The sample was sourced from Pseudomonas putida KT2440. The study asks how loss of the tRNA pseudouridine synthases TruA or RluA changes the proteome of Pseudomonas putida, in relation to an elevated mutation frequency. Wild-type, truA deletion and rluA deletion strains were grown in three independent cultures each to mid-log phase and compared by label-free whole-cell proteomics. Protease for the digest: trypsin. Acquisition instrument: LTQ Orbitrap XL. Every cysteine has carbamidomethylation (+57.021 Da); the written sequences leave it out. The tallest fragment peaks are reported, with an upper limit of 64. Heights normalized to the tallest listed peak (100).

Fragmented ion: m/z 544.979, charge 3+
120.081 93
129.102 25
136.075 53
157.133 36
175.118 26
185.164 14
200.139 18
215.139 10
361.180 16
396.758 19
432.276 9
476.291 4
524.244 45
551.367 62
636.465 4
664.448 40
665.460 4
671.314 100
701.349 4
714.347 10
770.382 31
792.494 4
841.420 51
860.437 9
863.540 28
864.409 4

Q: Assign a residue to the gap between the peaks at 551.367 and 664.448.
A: The observed gap, 113.081, agrees with the residue mass of leucine or isoleucine (L/I), 113.084.

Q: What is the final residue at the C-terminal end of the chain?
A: The residue is arginine (R).

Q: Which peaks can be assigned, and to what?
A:
175.118  y1
361.180  y3
524.244  y4
671.314  y5
770.382  y6
841.420  y7
551.367  b5
664.448  b6
792.494  b7
396.758  b7^2
863.540  b8
432.276  b8^2
120.081  imm(F)
136.075  imm(Y)

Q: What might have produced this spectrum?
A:
* LRIPALQAVFYGER | near certain

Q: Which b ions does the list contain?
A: b5, b6, b7 and b8.